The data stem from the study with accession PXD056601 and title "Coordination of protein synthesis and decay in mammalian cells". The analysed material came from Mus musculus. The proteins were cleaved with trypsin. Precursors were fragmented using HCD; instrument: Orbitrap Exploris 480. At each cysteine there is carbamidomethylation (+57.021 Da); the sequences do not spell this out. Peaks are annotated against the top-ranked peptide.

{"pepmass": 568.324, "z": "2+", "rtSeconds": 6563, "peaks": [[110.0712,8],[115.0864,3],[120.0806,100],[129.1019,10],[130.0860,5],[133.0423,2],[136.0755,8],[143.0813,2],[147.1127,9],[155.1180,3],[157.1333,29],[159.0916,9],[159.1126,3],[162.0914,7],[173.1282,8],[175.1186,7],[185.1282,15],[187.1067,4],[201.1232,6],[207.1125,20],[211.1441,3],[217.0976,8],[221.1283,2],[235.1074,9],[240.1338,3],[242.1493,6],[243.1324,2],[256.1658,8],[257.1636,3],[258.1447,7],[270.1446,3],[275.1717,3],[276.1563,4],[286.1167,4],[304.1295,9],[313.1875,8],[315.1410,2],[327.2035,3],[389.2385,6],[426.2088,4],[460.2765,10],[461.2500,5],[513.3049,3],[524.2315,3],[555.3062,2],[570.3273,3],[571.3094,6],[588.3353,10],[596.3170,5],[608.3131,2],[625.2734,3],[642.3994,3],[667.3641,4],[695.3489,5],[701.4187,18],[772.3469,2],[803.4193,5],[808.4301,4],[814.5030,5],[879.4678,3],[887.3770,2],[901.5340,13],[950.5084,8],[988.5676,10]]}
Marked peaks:
| m/z | ion |
|---|---|
| 147.1127 | y1 +K |
| 276.1563 | y2 +E |
| 389.2385 | y3 +L |
| 460.2765 | y4 +A |
| 588.3353 | y5 +Q |
| 701.4187 | y6 +L |
| 814.5030 | y7 +L |
| 901.5340 | y8 +S |
| 988.5676 | y9 +S |
| 235.1074 | b2 +FS |
| 129.1019 | y1-H2O |
| 130.0860 | y1-NH3 |
| 258.1447 | y2-H2O |
| 570.3273 | y5-H2O |
| 571.3094 | y5-NH3 |
| 217.0976 | b2-H2O |
| 304.1295 | b3-H2O |
| 207.1125 | a2 |
| 173.1282 | int. SL-CO |
| 201.1232 | int. SL |
| 242.1493 | int. LQ |
| 243.1324 | int. LE |
| 313.1875 | int. LQA |
| 120.0806 | imm(F) |
Best match: FSSLLQALEK, probability 99%
Chemical formula: C52H86N12O16
Calculated mass: 1134.6285 Da
Explained intensity: 60%
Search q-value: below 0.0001
Species: Mus musculus
Probable second peptide in the scan: AIAALSFWQK (2+), giving b2 185.1282, b3 256.1658, y2 275.1717, b4 327.2035, y3 461.2500, y5 695.3489, y6 808.4301, y7 879.4678, y8 950.5084